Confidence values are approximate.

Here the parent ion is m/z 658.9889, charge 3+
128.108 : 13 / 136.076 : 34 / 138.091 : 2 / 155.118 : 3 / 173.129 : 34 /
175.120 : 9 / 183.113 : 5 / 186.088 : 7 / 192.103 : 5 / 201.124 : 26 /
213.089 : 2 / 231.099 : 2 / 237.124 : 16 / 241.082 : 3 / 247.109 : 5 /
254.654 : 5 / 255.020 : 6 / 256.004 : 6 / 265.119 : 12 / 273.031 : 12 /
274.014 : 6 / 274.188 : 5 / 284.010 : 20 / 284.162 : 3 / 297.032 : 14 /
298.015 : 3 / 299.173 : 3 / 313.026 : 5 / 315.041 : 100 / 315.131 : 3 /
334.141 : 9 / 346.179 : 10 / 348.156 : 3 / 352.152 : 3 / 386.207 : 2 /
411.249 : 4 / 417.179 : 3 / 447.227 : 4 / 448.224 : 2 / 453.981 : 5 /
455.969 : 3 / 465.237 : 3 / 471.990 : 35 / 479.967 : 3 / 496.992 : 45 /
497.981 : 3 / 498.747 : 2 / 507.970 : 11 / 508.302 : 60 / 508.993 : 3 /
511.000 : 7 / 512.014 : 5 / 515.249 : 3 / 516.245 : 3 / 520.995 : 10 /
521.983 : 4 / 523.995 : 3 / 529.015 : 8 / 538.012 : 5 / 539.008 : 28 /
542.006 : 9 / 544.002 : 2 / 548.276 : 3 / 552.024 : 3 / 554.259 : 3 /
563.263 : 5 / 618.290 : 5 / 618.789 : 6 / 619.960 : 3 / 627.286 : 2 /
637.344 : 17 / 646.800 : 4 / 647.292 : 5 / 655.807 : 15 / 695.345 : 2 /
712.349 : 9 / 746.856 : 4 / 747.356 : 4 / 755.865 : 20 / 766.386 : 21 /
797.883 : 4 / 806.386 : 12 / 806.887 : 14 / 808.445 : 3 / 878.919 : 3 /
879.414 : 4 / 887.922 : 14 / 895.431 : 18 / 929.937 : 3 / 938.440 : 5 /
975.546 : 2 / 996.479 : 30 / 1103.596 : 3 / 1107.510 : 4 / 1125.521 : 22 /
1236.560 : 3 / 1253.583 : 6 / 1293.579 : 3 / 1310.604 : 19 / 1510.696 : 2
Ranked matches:
#1 VTYTSLGQETEEEPHVR [99%]
Modified residues: none; Molecular formula: C84H131N23O32; Monoisotopic mass: 1973.9330 Da; Precursor mass error: +6.0 ppm; Bond coverage: 16 of 16; From protein: Solute carrier family 35 member F1 (SLC35F1, Q5T1Q4); Protein's organism: Homo sapiens; Precursor neutral mass: 1973.945 Da; Order not shown by the fragments: none
What each peak is: imm(Y) = 136.076; a2 = 173.129; y1 = 175.120; b2-H2O = 183.113; internal-GQ = 186.088; b2 = 201.124; internal-ET-H2O = 213.089; internal-ET = 231.099; internal-TY-CO = 237.124; internal-TY-H2O = 247.109; y4 2+ = 254.654; internal-TY = 265.119; y2 = 274.188; internal-LGQ = 299.173; internal-GQE = 315.131; internal-YTS-H2O = 334.141; b3-H2O = 346.179; internal-YTS = 352.152; internal-SLGQ = 386.207; y3 = 411.249; b4-H2O = 447.227; y7 2+ = 448.224; b4 = 465.237; y8 2+ = 498.747; y4 = 508.302; y9-H2O 2+ = 554.259; y9 2+ = 563.263; y10-H2O 2+ = 618.290; y10-H2O 2+ isotope = 618.789; y5 = 637.344; y11-H2O 2+ = 646.800; y11-NH3 2+ = 647.292; y11 2+ = 655.807; y12 2+ = 712.349; y13-H2O 2+ = 746.856; y13-NH3 2+ = 747.356; y13 2+ = 755.865; y6 = 766.386; y14-NH3 2+ = 797.883; y14 2+ = 806.386; y14 2+ isotope = 806.887; y15-H2O 2+ = 878.919; y15-NH3 2+ = 879.414; y15 2+ = 887.922; y7 = 895.431; y16-NH3 2+ = 929.937; y16 2+ = 938.440; y8 = 996.479; y9-H2O = 1107.510; y9 = 1125.521; y10-NH3 = 1236.560; y10 = 1253.583; y11-NH3 = 1293.579; y11 = 1310.604

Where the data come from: Sample organism: Homo sapiens. The fragments were produced by HCD.